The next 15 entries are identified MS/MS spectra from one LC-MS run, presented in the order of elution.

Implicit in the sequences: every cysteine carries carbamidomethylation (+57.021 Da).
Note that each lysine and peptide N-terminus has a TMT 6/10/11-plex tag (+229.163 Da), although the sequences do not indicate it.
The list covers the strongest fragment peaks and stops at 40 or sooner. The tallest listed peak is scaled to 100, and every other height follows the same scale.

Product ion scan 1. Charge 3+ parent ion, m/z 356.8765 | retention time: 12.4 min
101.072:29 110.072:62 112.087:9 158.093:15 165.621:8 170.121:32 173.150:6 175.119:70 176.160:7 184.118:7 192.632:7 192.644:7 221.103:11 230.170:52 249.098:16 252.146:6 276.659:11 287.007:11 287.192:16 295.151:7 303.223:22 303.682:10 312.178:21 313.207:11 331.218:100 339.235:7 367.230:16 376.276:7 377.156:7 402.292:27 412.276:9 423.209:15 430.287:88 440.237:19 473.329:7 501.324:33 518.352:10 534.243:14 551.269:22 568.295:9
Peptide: TVAQQHR [0.99]
Assigned peaks:
mz,ion
101.072,immonium Q
110.072,immonium H
112.087,immonium R-NH3
158.093,y(1)-NH3
175.119,y(1)
230.170,whole tag
295.151,y(2)-NH3
303.223,a(1)
312.178,y(2)
331.218,b(1)
402.292,a(2)
412.276,b(2)-H2O
423.209,y(3)-NH3
430.287,b(2)
440.237,y(3)
473.329,a(3)
501.324,b(3)
551.269,y(4)-NH3
568.295,y(4)

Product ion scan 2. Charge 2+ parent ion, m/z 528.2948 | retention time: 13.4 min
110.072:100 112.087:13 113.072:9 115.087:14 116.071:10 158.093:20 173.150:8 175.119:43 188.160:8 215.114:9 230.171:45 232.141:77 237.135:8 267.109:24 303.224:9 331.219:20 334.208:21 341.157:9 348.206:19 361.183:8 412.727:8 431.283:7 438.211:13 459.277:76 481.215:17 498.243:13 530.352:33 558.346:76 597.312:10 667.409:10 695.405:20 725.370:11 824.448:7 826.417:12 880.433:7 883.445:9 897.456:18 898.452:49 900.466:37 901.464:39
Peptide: TQVHEGR [0.99]
Assigned peaks:
mz,ion
110.072,immonium H
112.087,immonium R-NH3
158.093,y(1)-NH3
175.119,y(1)
215.114,y(2)-NH3
230.171,whole tag
232.141,y(2)
237.135,int(VH)
267.109,int(HE)
303.224,a(1)
331.219,b(1)
348.206,b(4)(2+)
361.183,y(3)
412.727,b(5)(2+)
431.283,a(2)
459.277,b(2)
481.215,y(4)-NH3
498.243,y(4)
530.352,a(3)
558.346,b(3)
597.312,y(5)
667.409,a(4)
695.405,b(4)
725.370,y(6)
824.448,b(5)

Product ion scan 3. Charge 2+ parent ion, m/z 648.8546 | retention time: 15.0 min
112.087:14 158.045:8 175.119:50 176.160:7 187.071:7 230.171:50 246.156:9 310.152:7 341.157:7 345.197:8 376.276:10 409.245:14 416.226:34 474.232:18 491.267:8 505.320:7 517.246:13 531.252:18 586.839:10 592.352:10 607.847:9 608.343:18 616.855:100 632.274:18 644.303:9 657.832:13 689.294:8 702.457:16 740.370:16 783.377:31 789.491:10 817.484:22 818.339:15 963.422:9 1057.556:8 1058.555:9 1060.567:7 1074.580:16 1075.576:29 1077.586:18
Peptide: KDDM(+15.99)SAR [0.98]
Assigned peaks:
mz,ion
112.087,immonium R-NH3
175.119,y(1)
230.171,whole tag
246.156,y(2)
416.226,y(4)-CH4SO
531.252,y(5)-CH4SO
616.855,p-CH4SO(2+)
702.457,b(2)
789.491,a(3)
817.484,b(3)

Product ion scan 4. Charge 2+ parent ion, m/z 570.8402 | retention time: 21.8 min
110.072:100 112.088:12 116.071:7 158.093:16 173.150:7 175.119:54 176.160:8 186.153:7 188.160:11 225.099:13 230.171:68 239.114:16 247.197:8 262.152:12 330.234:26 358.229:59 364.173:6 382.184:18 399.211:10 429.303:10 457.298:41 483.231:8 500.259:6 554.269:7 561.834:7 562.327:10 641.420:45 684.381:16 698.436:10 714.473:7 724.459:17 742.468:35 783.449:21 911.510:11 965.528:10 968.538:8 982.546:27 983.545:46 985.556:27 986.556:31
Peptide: QVLATHSR [0.99]
Assigned peaks:
mz,ion
110.072,immonium H
112.088,immonium R-NH3
158.093,y(1)-NH3
175.119,y(1)
225.099,int(HS)
230.171,whole tag
239.114,int(TH)
262.152,y(2)
330.234,a(1)
358.229,b(1)
382.184,y(3)-NH3
399.211,y(3)
429.303,a(2)
457.298,b(2)
483.231,y(4)-NH3
500.259,y(4)
554.269,y(5)-NH3
561.834,p-H2O(2+)
562.327,p-NH3(2+)
641.420,b(4)
684.381,y(6)
714.473,a(5)
724.459,b(5)-H2O
742.468,b(5)
783.449,y(7)

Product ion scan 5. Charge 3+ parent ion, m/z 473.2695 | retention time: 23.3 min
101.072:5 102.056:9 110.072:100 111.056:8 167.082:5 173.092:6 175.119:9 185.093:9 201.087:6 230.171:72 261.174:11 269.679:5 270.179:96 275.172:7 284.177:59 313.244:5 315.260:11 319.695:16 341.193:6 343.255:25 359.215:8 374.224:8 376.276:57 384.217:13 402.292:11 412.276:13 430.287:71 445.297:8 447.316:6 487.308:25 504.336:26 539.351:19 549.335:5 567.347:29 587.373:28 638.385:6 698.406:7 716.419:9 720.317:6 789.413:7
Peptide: LSHAEM(+15.99)QK [0.99]
Assigned peaks:
mz,ion
101.072,immonium Q
102.056,immonium E
110.072,immonium H
173.092,int(AE-CO)
201.087,int(AE)
230.171,whole tag
275.172,b(3)-H2O(2+)
284.177,b(3)(2+)
315.260,a(1)
319.695,b(4)(2+)
343.255,b(1)
376.276,y(1)
384.217,b(5)(2+)
402.292,a(2)
412.276,b(2)-H2O
430.287,b(2)
487.308,y(2)-NH3
504.336,y(2)
539.351,a(3)
549.335,b(3)-H2O
567.347,b(3)
587.373,y(3)-CH4SO
638.385,b(4)
716.419,y(4)-CH4SO

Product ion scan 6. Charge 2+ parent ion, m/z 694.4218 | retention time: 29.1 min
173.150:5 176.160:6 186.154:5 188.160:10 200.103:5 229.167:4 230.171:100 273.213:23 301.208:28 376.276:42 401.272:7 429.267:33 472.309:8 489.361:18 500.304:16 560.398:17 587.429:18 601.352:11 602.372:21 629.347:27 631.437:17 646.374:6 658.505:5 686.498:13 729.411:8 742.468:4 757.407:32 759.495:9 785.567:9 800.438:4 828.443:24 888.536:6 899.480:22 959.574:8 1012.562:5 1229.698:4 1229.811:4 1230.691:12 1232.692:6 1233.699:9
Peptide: AQAEQAALK [0.99]
Assigned peaks:
mz,ion
200.103,int(QA)
230.171,whole tag
273.213,a(1)
301.208,b(1)
376.276,y(1)
401.272,a(2)
429.267,b(2)
472.309,a(3)
489.361,y(2)
500.304,b(3)
560.398,y(3)
601.352,a(4)
629.347,b(4)
631.437,y(4)
729.411,a(5)
742.468,y(5)-NH3
757.407,b(5)
759.495,y(5)
828.443,b(6)
888.536,y(6)
899.480,b(7)
959.574,y(7)
1012.562,b(8)

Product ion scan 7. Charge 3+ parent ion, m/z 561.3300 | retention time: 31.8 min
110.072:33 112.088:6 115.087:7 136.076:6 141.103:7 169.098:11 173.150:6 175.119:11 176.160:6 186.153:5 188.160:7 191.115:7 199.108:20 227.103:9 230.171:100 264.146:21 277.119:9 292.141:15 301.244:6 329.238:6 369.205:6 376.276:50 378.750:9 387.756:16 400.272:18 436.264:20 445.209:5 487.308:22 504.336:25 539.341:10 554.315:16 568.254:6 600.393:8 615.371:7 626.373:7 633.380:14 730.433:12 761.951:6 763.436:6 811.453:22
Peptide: VTGLRDGQSYK [0.99]
Assigned peaks:
mz,ion
112.088,immonium R-NH3
136.076,immonium Y
230.171,whole tag
301.244,a(1)
329.238,b(1)
369.205,y(4)-NH3(2+)
376.276,y(1)
378.750,b(5)(2+)
436.264,b(6)(2+)
487.308,b(3)
539.341,y(2)
600.393,b(4)
626.373,y(3)
811.453,y(5)

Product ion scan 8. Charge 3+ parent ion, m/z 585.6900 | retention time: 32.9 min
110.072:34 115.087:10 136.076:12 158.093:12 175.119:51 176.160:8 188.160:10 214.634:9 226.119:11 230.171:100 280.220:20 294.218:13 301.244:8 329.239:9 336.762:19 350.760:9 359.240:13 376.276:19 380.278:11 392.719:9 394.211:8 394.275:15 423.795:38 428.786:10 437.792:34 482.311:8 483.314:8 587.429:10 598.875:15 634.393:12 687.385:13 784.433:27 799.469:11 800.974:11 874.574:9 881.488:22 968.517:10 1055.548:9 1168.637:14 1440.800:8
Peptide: KLSSPPQAEAIR [0.99]
Assigned peaks:
mz,ion
158.093,y(1)-NH3
175.119,y(1)
226.119,int(PQ)
230.171,whole tag
294.218,b(1)(2+)
350.760,b(2)(2+)
359.240,y(3)
392.719,y(7)(2+)
394.211,int(PPQA)
394.275,b(3)(2+)
428.786,b(4)-H2O(2+)
437.792,b(4)(2+)
587.429,b(1)
598.875,b(7)(2+)
634.393,b(8)(2+)
687.385,y(6)
784.433,y(7)
874.574,b(4)
881.488,y(8)
968.517,y(9)
1055.548,y(10)
1168.637,y(11)

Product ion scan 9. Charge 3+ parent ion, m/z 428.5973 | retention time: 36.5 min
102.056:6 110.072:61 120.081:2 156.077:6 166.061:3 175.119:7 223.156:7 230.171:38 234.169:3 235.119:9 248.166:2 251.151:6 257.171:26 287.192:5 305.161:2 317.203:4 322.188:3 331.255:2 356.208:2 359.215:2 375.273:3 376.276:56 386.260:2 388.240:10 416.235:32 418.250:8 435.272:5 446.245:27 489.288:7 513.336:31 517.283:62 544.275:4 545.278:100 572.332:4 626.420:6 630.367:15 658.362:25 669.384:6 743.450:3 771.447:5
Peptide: GEEILHK [0.99]
Assigned peaks:
mz,ion
102.056,immonium E
110.072,immonium H
223.156,int(LH-CO)
230.171,whole tag
251.151,int(LH)
257.171,y(2)(2+)
287.192,b(1)
376.276,y(1)
388.240,a(2)
416.235,b(2)
513.336,y(2)
517.283,a(3)
545.278,b(3)
626.420,y(3)
630.367,a(4)
658.362,b(4)
743.450,a(5)
771.447,b(5)

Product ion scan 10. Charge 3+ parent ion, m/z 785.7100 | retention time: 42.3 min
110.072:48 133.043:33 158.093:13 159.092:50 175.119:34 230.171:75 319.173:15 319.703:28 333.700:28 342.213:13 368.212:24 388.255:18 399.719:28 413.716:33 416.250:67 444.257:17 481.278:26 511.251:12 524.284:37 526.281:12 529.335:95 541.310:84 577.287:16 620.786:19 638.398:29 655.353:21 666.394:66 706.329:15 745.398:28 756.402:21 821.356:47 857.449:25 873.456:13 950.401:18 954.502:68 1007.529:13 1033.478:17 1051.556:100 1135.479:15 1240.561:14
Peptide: WLHCM(+15.99)TDDPPTTNPPTAR [0.99]
Assigned peaks:
mz,ion
110.072,immonium H
133.043,immonium C(cam)
158.093,y(1)-NH3
159.092,immonium W
175.119,y(1)
230.171,whole tag
319.173,y(6)-H2O(2+)
333.700,b(3)(2+)
388.255,a(1)
413.716,b(4)(2+)
416.250,b(1)
444.257,y(4)
511.251,int(PPTTN)
524.284,y(5)-NH3
526.281,y(10)(2+)
529.335,b(2)
541.310,y(5)
638.398,a(3)
655.353,y(6)
666.394,b(3)
756.402,y(7)
857.449,y(8)
954.502,y(9)
1051.556,y(10)
1240.561,b(8)-CH4SO

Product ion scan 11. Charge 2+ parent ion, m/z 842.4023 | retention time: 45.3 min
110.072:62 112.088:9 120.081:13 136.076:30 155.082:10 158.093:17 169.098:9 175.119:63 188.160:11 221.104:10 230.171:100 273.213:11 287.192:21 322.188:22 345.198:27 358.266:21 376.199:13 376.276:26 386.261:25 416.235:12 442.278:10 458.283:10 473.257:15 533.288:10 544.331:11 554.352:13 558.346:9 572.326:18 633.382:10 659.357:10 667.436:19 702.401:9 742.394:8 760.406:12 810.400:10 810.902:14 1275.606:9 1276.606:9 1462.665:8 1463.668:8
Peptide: DAGVSTYM(+15.99)YEFR [0.99]
Assigned peaks:
mz,ion
112.088,immonium R-NH3
120.081,immonium F
136.076,immonium Y
158.093,y(1)-NH3
175.119,y(1)
230.171,whole tag
322.188,y(2)
345.198,b(1)
416.235,b(2)
473.257,b(3)
544.331,a(4)
572.326,b(4)
659.357,b(5)
742.394,b(6)-H2O
760.406,b(6)
810.400,p-CH4SO(2+)
810.902,p-CH4SO(2+) iso1
1275.606,y(11)-CH4SO
1276.606,y(11)-CH4SO iso1

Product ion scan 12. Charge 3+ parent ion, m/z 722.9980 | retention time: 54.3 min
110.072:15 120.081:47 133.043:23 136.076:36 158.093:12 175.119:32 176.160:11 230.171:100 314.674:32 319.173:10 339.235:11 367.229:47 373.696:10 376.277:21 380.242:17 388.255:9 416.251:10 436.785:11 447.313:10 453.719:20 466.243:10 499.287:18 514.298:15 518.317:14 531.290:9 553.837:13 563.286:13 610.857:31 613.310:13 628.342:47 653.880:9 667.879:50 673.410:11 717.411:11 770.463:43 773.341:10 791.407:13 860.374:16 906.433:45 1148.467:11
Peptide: HFNYDICQSCFFSGR [0.99]
Assigned peaks:
mz,ion
110.072,immonium H
120.081,immonium F
133.043,immonium C(cam)
136.076,immonium Y
158.093,y(1)-NH3
175.119,y(1)
230.171,whole tag
314.674,b(3)(2+)
319.173,y(3)
339.235,a(1)
367.229,b(1)
453.719,b(5)(2+)
466.243,y(4)
514.298,b(2)
613.310,y(5)
628.342,b(3)
773.341,y(6)
791.407,b(4)
860.374,y(7)
906.433,b(5)
1148.467,y(9)

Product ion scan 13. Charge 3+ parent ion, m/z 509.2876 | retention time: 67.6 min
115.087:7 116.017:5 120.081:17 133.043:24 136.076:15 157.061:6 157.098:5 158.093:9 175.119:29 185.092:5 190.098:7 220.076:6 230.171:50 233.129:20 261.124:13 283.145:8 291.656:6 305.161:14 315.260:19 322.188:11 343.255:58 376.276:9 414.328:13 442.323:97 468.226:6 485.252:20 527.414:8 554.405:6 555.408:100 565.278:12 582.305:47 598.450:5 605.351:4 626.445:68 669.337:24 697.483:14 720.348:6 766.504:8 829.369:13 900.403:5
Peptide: LVLAACSPYFR [0.99]
Assigned peaks:
mz,ion
120.081,immonium F
133.043,immonium C(cam)
136.076,immonium Y
157.098,int(SP-CO)
158.093,y(1)-NH3
175.119,y(1)
185.092,int(SP)
230.171,whole tag
233.129,int(PY-CO)
261.124,int(PY)
283.145,y(4)-NH3(2+)
291.656,y(4)(2+)
305.161,y(2)-NH3
315.260,a(1)
322.188,y(2)
343.255,b(1)
414.328,a(2)
442.323,b(2)
468.226,y(3)-NH3
485.252,y(3)
527.414,a(3)
555.408,b(3)
565.278,y(4)-NH3
582.305,y(4)
598.450,a(4)
626.445,b(4)
669.337,y(5)
697.483,b(5)
829.369,y(6)
900.403,y(7)

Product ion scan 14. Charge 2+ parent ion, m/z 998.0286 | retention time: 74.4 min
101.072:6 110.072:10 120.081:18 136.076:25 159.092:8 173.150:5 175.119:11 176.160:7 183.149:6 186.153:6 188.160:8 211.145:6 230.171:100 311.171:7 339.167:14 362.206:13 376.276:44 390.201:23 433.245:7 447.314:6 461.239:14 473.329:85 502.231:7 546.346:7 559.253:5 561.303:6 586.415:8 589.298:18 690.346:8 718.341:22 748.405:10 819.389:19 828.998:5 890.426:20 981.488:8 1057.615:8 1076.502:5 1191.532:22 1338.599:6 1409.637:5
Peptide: CAQETAWDFALPK [0.99]
Assigned peaks:
mz,ion
101.072,immonium Q
120.081,immonium F
159.092,immonium W
183.149,int(LP-CO)
211.145,int(LP)
230.171,whole tag
362.206,a(1)
376.276,y(1)
390.201,b(1)
433.245,a(2)
461.239,b(2)
473.329,y(2)
561.303,a(3)
586.415,y(3)
589.298,b(3)
690.346,a(4)
718.341,b(4)
819.389,b(5)
890.426,b(6)
1076.502,b(7)
1191.532,b(8)
1338.599,b(9)
1409.637,b(10)

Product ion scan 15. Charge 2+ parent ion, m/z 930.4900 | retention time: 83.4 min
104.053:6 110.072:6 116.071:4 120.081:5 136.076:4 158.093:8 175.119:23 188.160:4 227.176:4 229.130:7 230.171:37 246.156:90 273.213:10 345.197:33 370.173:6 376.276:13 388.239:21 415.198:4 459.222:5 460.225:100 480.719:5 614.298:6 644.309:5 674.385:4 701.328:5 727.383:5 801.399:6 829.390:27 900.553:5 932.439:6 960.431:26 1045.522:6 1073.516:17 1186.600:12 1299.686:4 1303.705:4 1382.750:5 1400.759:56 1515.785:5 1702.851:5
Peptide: DDPSGQMLLLLSDAR [0.99]
Assigned peaks:
mz,ion
104.053,immonium M
158.093,y(1)-NH3
175.119,y(1)
227.176,int(LL)
229.130,y(2)-NH3
230.171,whole tag
246.156,y(2)
345.197,b(1)
370.173,int(PSGQ)
460.225,b(2)
614.298,int(PSGQML)
644.309,b(4)
674.385,y(6)
701.328,b(5)
801.399,a(6)
829.390,b(6)
900.553,y(8)
932.439,a(7)
960.431,b(7)
1045.522,a(8)
1073.516,b(8)
1186.600,b(9)
1299.686,b(10)
1303.705,y(12)
1382.750,y(13)-H2O
1400.759,y(13)
1515.785,y(14)

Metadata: Source species: Mus musculus. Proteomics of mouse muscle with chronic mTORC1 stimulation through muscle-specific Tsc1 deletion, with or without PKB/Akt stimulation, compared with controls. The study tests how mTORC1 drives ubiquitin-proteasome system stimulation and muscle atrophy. Recorded for this sample: material: skeletal muscle. Peptides were produced with trypsin as the protease. Mass spectrometer: Q Exactive HF.